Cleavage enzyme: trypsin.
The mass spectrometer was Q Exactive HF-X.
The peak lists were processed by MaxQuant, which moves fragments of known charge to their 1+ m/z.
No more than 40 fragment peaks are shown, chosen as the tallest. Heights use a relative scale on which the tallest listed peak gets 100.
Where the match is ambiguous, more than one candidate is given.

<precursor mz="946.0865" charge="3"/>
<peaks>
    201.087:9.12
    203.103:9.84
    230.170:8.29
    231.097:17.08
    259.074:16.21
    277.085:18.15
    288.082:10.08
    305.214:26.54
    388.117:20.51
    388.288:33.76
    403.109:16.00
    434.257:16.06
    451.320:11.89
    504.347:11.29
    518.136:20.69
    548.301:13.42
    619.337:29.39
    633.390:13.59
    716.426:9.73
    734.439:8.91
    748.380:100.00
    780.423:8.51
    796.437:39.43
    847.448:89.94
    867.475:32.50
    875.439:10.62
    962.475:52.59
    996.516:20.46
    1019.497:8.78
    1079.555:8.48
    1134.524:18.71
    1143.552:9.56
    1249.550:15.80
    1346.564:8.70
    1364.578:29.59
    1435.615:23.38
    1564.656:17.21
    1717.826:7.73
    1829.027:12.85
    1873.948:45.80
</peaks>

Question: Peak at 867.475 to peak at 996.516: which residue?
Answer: The interval measures 129.041 and matches glutamate (E), residue mass 129.043.

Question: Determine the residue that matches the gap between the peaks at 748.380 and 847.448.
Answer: gap=99.068; residue=valine (V); residue mass=99.068

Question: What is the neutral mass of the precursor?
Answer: Take the m/z, subtract 1.00728, multiply what remains by 3, and you get 2835.238 Da.

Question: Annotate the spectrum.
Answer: 796.437 -> y(4); 867.475 -> y(5) +A; 996.516 -> y(6) +E; 1143.552 -> y(7) +M(ox); 434.257 -> b(1) +(tmtpro)-E; 548.301 -> b(2) +N; 619.337 -> b(3) +A; 748.380 -> b(4) +E; 847.448 -> b(5) +V; 962.475 -> b(6) +D; 1019.497 -> b(7) +G; 1134.524 -> b(8) +D; 1249.550 -> b(9) +D; 1364.578 -> b(10) +D; 1435.615 -> b(11) +A; 1564.656 -> b(12) +E; 1079.555 -> y(7)-64; 1346.564 -> b(10)-18; 201.087 -> int AE; 203.103 -> int TE-28; 231.097 -> int TE; 259.074 -> int EM(ox)-18; 277.085 -> int EM(ox); 288.082 -> int DGD; 403.109 -> int DGDD; 504.347 -> int AK(tmtpro); 633.390 -> int EAK(tmtpro); 734.439 -> int EAK(tmtpro)T; 780.423 -> int M(ox)EAK(tmtpro); 305.214 -> tag ion

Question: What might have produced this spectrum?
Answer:
* (tmtpro)-ENAEVDGDDDAEEM(ox)EAK(tmtpro)TED, high, 99%

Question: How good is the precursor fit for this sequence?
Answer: The error is +0.1 ppm, given a calculated m/z of 946.0864.

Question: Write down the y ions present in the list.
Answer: y4, y5, y6 and y7.

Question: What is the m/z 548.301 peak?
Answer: The annotation at m/z 548.301 is b(2), which stands for the first 2 residues (EN), charge 1+.